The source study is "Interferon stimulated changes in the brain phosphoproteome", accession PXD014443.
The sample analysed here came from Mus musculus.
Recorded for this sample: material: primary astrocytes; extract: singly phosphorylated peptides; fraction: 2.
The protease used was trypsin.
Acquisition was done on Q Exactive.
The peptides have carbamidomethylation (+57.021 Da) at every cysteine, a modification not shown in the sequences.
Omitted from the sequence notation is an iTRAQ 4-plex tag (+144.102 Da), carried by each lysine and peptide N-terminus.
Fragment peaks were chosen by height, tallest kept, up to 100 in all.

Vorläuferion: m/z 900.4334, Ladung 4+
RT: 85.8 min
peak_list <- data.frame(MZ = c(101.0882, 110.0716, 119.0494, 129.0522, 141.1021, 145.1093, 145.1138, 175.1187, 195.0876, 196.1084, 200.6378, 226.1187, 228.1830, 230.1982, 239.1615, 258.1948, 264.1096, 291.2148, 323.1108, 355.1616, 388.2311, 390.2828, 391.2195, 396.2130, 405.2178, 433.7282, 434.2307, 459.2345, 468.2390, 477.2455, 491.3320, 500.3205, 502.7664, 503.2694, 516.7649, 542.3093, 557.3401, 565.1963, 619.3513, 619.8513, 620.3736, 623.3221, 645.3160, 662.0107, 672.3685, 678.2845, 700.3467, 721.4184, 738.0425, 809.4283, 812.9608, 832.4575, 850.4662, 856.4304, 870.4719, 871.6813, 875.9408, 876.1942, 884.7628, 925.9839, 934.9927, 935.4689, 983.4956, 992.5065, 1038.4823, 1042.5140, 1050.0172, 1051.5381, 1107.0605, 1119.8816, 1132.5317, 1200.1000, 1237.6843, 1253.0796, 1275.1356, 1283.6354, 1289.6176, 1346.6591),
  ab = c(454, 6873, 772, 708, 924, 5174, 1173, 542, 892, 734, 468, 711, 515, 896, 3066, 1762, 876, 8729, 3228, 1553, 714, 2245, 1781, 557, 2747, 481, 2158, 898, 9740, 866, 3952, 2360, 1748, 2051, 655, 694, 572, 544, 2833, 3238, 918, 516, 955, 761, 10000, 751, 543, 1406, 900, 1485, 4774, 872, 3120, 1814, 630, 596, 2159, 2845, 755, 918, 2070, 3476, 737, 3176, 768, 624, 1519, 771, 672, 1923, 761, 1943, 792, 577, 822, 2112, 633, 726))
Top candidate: ILEGDHGS(+79.97)PAGEIDDEDKDKDETETVK
Probability: 0.99
Alternative assignments: none
Molecular formula: C137[13C]12H241N36[15N]4O60P
Theoretical neutral mass: 3597.7058 Da
Precursor error: -0.4 ppm
Matched intensity: 75%
Bond coverage: 20 of 26
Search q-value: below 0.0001
Organism: Mus musculus
Measured neutral mass: 3597.704 Da
Order taken from the database: L2-E3, P9-E12, K18-D19, K20-D21
Peak identities:
672.3685  b5
468.2390  b8-H3PO4++
291.2148  y1
110.0716  imm(H)
145.1093  intact tag
812.9608  y10++
491.3320  y3
935.4689  b8-H3PO4
619.8513  y8++ M+1
992.5065  y13++
850.4662  y6
876.1942  prec-H3PO4++++ M+1
619.3513  y8++
405.2178  b6++
500.3205  b3
390.2828  y2
875.9408  prec-H3PO4++++
1283.6354  y19++
934.9927  y12++
258.1948  b1
355.1616  int. PAGE
1050.0172  y14++
809.4283  b6
721.4184  y5
645.3160  b12-H3PO4++
620.3736  y4
925.9839  y12-H2O++
738.0425  y15+++
230.1982  a1
195.0876  int. HG
832.4575  y6-H2O
1275.1356  y19-NH3++
1237.6843  y8
662.0107  y13+++
1132.5317  b19-H3PO4++
983.4956  y13-H2O++
1346.6591  y21-H3PO4++
388.2311  int. DK
226.1187  int. PAG
542.3093  y10+++
516.7649  b9-H3PO4++
1289.6176  b12-H3PO4
870.4719  y11++
557.3401  b4
396.2130  b6-H2O++
700.3467  y14+++
433.7282  b7++